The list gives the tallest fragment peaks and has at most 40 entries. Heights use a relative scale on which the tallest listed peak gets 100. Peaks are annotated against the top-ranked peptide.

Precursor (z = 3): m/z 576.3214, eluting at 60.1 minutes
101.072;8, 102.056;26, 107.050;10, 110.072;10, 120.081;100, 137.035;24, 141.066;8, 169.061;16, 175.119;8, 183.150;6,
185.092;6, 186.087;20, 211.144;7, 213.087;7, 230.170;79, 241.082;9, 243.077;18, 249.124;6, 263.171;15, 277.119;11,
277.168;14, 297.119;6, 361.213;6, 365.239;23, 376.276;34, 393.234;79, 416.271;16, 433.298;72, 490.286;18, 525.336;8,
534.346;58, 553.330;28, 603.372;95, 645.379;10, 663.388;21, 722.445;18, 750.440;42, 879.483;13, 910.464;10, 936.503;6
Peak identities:
101.072: imm(Q)
102.056: imm(E)
120.081: imm(F)
183.150: PL-CO internal
186.087: GQ internal
211.144: PL internal
230.170: intact tag
249.124: FE-CO internal
277.119: FE internal
365.239: a1
376.276: y1
393.234: b1
416.271: y2-NH3
433.298: y2
490.286: b2
534.346: y3
603.372: b3
645.379: y4-H2O
663.388: y4
722.445: a4
750.440: b4
879.483: b5
936.503: b6
Candidate: [TMT6plex]-YPLFEGQETGK[TMT6plex] (confident, 99%)
Chemical formula: C74[13C]8H125N15[15N]2O23
Calculated mass: 1725.9343 Da
Bonds covered: 10 of 10
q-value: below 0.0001
Organism: Mus musculus
Measured neutral mass: 1725.942 Da

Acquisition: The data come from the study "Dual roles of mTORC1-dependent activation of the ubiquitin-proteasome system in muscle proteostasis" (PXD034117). The biological material was derived from Mus musculus. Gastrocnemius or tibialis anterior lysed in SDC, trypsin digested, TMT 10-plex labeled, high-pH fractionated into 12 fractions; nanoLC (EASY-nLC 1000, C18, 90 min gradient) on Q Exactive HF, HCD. Conditions of this sample: material: skeletal muscle. enzyme=trypsin. For these measurements the instrument was Q Exactive HF.